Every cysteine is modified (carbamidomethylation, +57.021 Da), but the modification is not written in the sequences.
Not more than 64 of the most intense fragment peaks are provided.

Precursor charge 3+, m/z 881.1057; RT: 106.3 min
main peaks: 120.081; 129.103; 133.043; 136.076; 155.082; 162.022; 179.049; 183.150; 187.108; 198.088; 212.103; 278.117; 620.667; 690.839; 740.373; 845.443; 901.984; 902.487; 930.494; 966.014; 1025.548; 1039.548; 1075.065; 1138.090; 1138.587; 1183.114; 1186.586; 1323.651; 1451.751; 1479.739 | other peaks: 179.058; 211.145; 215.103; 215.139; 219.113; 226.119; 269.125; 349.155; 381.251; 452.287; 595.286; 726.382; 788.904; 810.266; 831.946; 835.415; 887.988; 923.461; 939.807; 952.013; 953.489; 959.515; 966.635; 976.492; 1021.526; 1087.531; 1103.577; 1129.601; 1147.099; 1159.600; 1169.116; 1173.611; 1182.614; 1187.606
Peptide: DVMVAEGARASVHGVPLLGAFAGSAVC
Match probability: 90%
Molecular formula: C114H185N33O35S2; Monoisotopic mass: 2640.3152 Da; Error: -7.5 ppm; Share of listed intensity explained: 72%; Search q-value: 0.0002; Protein's organism: Trichoplusia ni; Observed mass: 2640.295 Da; Residues the ladder does not order: D1-V2, M3-S11
Peaks accounted for: 120.081 imm(F), 133.043 imm(C(cam)), 179.049 y1, 183.150 internal PL-CO, 187.108 a2, 211.145 internal PL, 215.103 b2, 219.113 internal AF, 278.117 y2, 349.155 y3, 381.251 internal PLLG, 452.287 internal PLLGA, 690.839 b14²⁺, 740.373 b15²⁺, 788.904 b16²⁺, 845.443 b17²⁺, 901.984 b18²⁺, 902.487 b18²⁺ 13C, 930.494 b19²⁺, 966.014 b20²⁺, 1039.548 b21²⁺, 1075.065 b22²⁺, 1087.531 b11, 1103.577 b23²⁺, 1138.090 b24-H2O²⁺, 1138.587 b24-NH3²⁺, 1147.099 b24²⁺, 1173.611 b25-H2O²⁺, 1182.614 b25²⁺, 1183.114 b25²⁺ 13C, 1186.586 b12, 1323.651 b13, 1451.751 a15, 1479.739 b15

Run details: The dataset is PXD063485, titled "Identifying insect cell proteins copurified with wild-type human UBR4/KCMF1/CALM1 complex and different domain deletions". organism=Trichoplusia ni. The sample: strain: High Five cells; material: purified recombinant human UBR4/KCMF1/CALM1 complex with copurified insect proteins; extract: HisTrap affinity and size-exclusion purification. Digest: Asp-N. Mass spectrometer: Orbitrap Exploris 480. Fragmentation method: HCD.